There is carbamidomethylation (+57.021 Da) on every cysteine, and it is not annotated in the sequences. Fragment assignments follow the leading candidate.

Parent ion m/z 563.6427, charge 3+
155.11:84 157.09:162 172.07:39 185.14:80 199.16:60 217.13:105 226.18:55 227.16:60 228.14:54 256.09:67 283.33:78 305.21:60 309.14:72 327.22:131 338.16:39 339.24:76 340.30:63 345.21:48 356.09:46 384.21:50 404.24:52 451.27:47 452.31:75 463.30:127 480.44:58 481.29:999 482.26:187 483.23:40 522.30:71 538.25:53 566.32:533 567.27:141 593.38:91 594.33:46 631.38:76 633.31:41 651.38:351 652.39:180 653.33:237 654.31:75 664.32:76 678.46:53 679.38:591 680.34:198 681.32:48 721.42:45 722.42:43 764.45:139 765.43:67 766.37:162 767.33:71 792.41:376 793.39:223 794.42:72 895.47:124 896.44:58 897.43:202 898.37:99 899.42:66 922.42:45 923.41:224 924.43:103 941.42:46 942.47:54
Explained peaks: 155.11: y1 +K(+8); 226.18: y2 +A; 327.22: y3 +T; 384.21: y4 +G; 481.29: y5 +P; 653.33: y7 +GD; 766.37: y8 +L; 897.43: y9 +M; 339.24: b3 +R(+10)GD; 452.31: b4 +I; 566.32: b5 +N; 679.38: b6 +L; 792.41: b7 +L; 923.41: b8 +M; 463.30: y5-H2O; 651.38: a6; 764.45: a7; 482.26: y5 13C; 567.27: b5 13C; 654.31: y7 13C; 680.34: b6 13C; 767.33: y8 13C; 793.39: b7 13C; 898.37: y9 13C; 924.43: b8 13C
Peptide matches:
1. R(+10)GDINLLMLGDPGTAK(+8) 0.99
Modified residues: a heavy SILAC label on R1 and a heavy SILAC label on K16
Chemical formula: C59[13C]12H123N15[15N]6O23S
Monoisotopic mass: 1687.9046 Da
Precursor mass error: +1.0 ppm
Intensity explained: 68%
Protein: DNA replication licensing factor MCM5 (MCM5, P33992)
Location: 372-387
Protein's organism: Homo sapiens
Precursor neutral mass: 1687.906 Da
Stretches of unproven order: R1-D3, G10-D11

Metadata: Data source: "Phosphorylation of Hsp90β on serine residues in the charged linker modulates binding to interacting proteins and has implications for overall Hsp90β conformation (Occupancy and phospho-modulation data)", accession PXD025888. Sampled organism(s): Homo sapiens. Instrument | Orbitrap Fusion. Expect fragment mass errors of up to 0.5 m/z.